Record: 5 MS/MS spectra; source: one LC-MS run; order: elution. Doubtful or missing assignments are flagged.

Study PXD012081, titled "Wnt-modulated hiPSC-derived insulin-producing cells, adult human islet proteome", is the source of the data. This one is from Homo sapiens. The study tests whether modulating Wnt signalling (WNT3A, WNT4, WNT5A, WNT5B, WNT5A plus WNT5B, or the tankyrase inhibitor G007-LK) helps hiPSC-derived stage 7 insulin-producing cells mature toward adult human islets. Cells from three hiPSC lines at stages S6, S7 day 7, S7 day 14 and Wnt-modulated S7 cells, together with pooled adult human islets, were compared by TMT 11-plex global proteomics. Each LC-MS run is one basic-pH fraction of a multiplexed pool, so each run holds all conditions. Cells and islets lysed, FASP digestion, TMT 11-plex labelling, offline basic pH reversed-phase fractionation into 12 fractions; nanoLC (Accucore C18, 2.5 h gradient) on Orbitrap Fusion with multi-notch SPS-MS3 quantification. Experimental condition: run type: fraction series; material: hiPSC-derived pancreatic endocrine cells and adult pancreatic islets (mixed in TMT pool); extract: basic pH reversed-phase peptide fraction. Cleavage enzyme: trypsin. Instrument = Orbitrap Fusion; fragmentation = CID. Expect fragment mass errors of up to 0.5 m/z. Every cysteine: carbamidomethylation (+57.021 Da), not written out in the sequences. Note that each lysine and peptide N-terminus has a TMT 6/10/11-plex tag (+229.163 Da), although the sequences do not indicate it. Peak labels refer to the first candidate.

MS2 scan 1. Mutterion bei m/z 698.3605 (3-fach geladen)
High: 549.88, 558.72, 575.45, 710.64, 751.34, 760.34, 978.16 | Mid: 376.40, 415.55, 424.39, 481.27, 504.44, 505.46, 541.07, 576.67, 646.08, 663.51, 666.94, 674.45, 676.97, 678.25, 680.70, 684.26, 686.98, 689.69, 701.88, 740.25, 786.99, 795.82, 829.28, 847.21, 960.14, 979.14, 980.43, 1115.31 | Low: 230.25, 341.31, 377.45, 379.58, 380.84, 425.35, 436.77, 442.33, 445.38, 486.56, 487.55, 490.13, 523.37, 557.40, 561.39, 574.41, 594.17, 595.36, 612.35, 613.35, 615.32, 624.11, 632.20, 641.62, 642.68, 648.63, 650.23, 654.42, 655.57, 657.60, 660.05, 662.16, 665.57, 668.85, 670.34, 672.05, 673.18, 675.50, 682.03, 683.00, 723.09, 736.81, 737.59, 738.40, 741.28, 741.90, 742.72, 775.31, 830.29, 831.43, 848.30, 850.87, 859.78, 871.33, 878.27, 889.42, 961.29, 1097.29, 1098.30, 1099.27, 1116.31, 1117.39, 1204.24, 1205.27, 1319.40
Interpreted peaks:
376.40: y(1) +K
504.44: y(2) +Q
575.45: y(3) +A
674.45: y(4) +V
558.72: y(8)^2+
624.11: y(9)^2+ +M
760.34: b(5)
660.05: b(10)^2+
710.64: b(11)^2+ +T
795.82: b(13)^2+ +VA
557.40: y(3)-H2O
751.34: b(12)-H2O^2+
377.45: y(1) M+1
505.46: y(2) M+1
675.50: y(4) M+1
Call: N(+0.98)TDQASMPENTVAQK (0.90) or NTDQ(+0.98)ASMPENTVAQK (0.05)

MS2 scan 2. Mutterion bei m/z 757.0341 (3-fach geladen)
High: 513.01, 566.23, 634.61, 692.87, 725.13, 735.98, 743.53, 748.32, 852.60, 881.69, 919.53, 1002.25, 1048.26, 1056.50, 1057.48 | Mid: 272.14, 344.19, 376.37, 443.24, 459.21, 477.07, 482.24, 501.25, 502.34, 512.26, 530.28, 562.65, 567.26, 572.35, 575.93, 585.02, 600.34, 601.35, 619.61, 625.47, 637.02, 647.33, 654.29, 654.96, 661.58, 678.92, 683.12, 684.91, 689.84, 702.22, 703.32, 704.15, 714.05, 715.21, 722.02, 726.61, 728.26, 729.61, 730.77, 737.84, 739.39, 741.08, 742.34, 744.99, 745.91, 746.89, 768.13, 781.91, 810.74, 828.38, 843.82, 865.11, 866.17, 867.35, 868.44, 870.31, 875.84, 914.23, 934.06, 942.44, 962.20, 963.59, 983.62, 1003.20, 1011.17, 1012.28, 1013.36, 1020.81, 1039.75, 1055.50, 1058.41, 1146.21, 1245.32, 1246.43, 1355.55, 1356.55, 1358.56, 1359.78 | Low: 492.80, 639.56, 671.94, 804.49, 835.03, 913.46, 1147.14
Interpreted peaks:
566.23: y(4)
835.03: y(15)^2+
914.23: y(17)^2+ +SA
963.59: y(18)^2+ +V
344.19: b(1) +N
443.24: b(2) +V
530.28: b(3) +S
562.65: b(9)^2+
654.29: b(11)^2+ +PS
703.32: b(12)^2+ +P
852.60: b(15)^2+ +PSD
934.06: b(16)^2+ +Y
983.62: b(17)^2+ +V
1048.26: b(18)^2+ +E
512.26: b(3)-H2O
502.34: a(3)
742.34: b(6)-NH3 or b(13)-H2O^2+
870.31: y(16)^2+ or b(7)-NH3
567.26: y(4) M+1
Call: NVSAGTQDVPSPPSDYVER, carrying a sodium ion in place of a proton (+21.982 Da) at an undetermined site (0.40)

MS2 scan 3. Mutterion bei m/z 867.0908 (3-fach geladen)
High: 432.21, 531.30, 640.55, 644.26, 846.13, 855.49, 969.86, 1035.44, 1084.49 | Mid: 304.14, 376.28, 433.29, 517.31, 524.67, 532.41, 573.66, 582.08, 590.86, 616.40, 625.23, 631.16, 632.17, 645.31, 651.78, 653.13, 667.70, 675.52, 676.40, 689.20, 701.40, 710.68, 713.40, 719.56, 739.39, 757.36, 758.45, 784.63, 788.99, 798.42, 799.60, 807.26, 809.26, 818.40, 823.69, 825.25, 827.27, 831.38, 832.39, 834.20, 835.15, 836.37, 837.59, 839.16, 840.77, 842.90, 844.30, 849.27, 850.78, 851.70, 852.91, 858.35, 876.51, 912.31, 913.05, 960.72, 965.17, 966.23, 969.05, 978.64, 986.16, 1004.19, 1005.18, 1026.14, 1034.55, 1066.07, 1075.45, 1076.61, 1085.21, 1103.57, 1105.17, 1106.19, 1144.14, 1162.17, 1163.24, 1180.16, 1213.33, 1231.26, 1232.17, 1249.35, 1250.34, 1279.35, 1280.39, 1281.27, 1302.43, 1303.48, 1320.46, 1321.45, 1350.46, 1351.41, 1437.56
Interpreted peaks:
304.14: y(2) +ER
432.21: y(3) +Q
531.30: y(4) +V
644.26: y(5) +I
757.36: y(6) +I
844.30: y(7) +S
1004.19: y(8) +C
1249.35: y(11) +SGT
625.23: y(11)^2+
1320.46: y(12) +A
517.31: b(3) +ESA
632.17: b(4) +N(+0.98)
689.20: b(5) +G
836.37: b(6) +F
965.17: b(7) +E
1279.35: b(10) +TNV
640.55: b(10)^2+
1350.46: b(11) +A
1437.56: b(12) +S
719.56: b(12)^2+
798.42: b(14)^2+ +GT
978.64: b(17)^2+ +CSI
1035.44: b(18)^2+ +I
1084.49: b(19)^2+ +V
1213.33: b(21)^2+ +QE
616.40: y(11)-H2O^2+
1026.14: b(18)-H2O^2+
1075.45: b(19)-H2O^2+
818.40: y(15)^2+ or b(6)-H2O
433.29: y(3) M+1
532.41: y(4) M+1
645.31: y(5) M+1
966.23: b(7) M+1
1005.18: y(8) M+1
1250.34: y(11) M+1
1280.39: b(10) M+1
1321.45: y(12) M+1
1351.41: b(11) M+1
Call: ESAN(+0.98)GFETNVASGTCSIIVQER (0.95)

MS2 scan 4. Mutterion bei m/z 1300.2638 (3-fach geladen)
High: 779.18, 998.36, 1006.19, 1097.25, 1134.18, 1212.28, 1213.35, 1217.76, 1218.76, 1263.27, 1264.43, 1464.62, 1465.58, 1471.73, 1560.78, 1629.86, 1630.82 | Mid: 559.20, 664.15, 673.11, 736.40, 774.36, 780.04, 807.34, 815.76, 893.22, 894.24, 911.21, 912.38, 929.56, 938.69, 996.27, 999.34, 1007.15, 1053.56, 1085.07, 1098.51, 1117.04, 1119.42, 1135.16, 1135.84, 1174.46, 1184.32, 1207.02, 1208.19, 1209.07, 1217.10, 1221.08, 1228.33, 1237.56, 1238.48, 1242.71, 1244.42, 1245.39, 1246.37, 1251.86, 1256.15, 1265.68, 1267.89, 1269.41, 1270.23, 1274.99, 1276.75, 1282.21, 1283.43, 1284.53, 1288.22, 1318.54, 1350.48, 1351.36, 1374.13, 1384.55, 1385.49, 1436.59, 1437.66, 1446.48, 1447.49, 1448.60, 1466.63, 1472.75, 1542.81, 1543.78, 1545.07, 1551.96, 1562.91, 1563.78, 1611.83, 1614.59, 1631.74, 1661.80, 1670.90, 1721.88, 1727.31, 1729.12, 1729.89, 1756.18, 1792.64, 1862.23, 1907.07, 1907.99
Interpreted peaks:
559.20: y(5)
673.11: y(6) +N
774.36: y(7) +T
911.21: y(8) +H
998.36: y(9) +S
1097.25: y(10) +V
1212.28: y(11) +D
1283.43: y(12) +A
1384.55: y(13) +T
1471.73: y(14) +S
736.40: y(14)^2+
1542.81: y(15) +A
1629.86: y(16) +S
938.69: y(18)^2+ +FV
1053.56: y(20)^2+ +DD
1217.76: y(23)^2+ +PCA
664.15: b(4)
779.18: b(5) +D
893.22: b(7) +GG
1006.19: b(8) +L
1263.27: b(10) +QE
1350.48: b(11) +S
1464.62: b(12) +N
1792.64: b(15) +PCA
1562.91: b(28)^2+
1862.23: b(34)^2+
1611.83: y(16)-H2O
929.56: y(18)-H2O^2+
1245.39: b(10)-H2O
1447.49: b(12)-NH3
1446.48: y(27)^2+ or b(12)-H2O
780.04: b(5) M+1
894.24: b(7) M+1
999.34: y(9) M+1
1007.15: b(8) M+1
1213.35: y(11) M+1
1246.37: b(10)-H2O M+1
1264.43: b(10) M+1
1284.53: y(12) M+1
1351.36: b(11) M+1
1385.49: y(13) M+1
1448.60: b(12)-NH3 M+1
1465.58: b(12) M+1
1472.75: y(14) M+1
1543.78: y(15) M+1
1630.82: y(16) M+1
Call: SMSEDGGLQESNPCADDFVSASTADVSHTNLGTIR isolated at M+1 (0.90) or SMSEDGGLQESN(+0.98)PCADDFVSASTADVSHTNLGTIR (0.05)

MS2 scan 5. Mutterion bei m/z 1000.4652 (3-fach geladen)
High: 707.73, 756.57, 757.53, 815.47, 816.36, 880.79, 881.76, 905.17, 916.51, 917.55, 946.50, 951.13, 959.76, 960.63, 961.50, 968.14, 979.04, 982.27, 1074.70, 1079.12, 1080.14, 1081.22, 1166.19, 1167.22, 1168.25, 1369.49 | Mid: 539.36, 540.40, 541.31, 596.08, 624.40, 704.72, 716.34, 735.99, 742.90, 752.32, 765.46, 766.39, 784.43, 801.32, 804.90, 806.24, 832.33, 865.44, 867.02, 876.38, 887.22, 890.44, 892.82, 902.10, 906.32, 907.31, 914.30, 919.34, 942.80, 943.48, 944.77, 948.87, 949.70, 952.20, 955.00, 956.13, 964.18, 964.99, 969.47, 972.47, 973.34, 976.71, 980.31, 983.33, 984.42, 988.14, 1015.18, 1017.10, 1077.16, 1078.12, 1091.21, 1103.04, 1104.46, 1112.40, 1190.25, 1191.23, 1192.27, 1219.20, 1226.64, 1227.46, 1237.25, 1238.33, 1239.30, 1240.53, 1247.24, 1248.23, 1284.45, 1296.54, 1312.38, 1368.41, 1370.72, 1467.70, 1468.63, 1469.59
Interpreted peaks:
982.27: y(9)
1079.12: y(10) +P
1166.19: y(11) +S
1237.25: y(12) +A
1077.16: b(7)
1190.25: b(8) +I
1247.24: b(9) +G
815.47: b(13)^2+
880.79: b(14)^2+ +M
916.51: b(15)^2+ +A
959.76: b(16)^2+ +S
964.18: y(9)-H2O
1368.41: y(13) or b(24)^2+
983.33: y(9) M+1
1080.14: y(10) M+1
1167.22: y(11) M+1
1238.33: y(12) M+1
Call: SMDHFDDIGPSVVMASPGMM(+15.99)QSGLSR isolated at M+2 (0.30) or SMDHFDDIGPSVVMASP(+15.99)GMMQSGLSR isolated at M+2 (0.20) or SMDHFDDIGPSVVMASPGM(+15.99)MQ(+0.98)SGLSR isolated at M+1 (0.20) or SMDHFDDIGPSVVMASPGM(+15.99)MQSGLSR isolated at M+2 (0.15)